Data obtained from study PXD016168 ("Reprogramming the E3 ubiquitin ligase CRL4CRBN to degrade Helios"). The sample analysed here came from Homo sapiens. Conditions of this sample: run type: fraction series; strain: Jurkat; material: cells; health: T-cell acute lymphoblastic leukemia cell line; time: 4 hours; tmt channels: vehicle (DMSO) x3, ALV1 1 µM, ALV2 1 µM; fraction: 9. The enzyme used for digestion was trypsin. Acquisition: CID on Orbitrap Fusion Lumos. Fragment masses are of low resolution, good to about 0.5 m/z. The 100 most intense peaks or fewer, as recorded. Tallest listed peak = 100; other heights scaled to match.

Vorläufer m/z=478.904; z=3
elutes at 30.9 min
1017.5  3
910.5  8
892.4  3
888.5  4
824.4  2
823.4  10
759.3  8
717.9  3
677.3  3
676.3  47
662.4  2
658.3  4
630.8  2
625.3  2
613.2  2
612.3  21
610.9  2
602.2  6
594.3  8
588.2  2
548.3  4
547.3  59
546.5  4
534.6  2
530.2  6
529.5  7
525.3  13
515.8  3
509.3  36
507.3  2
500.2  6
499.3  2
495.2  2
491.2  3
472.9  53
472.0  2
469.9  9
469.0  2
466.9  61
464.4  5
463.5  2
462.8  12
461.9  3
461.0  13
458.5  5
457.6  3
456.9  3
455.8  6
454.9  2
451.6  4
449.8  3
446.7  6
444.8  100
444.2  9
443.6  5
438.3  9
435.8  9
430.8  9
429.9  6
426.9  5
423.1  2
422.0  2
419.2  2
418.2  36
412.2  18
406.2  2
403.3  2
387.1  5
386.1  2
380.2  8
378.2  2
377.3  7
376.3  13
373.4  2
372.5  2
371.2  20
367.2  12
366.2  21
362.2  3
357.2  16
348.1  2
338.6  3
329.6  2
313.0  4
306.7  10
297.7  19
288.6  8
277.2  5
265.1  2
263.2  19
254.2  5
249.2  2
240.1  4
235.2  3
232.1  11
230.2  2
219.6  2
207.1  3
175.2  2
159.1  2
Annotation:
y1 175.2
y2 232.1
y3 418.2
y4 547.3
y5 676.3
y6 823.4
y6^2 412.2
y7 910.5
y7^2 455.8
b2 438.3
b3 525.3
b3^2 263.2
b4 612.3
b4^2 306.7
b5 759.3
b5^2 380.2
b6 888.5
b6^2 444.8
b7 1017.5
b7^2 509.3
b9^2 630.8
b4-18 594.3
b5-18^2 371.2
b6-18^2 435.8
prec-18^3 472.9
Imm-W 159.1
y3+i 419.2
y4+i 548.3
b4+i 613.2
y5+i 677.3
y6+i 824.4
Matches:
#1 [TMT6plex]-HASSFEEWGR 0.99
Mods: a TMT 6/10/11-plex tag on the N-terminus | Molecular formula: C61[13C]4H92N17[15N]O19 | Bond coverage: 8 of 9 | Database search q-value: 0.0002 | Taxon: Homo sapiens | Residues the ladder does not order: H1-A2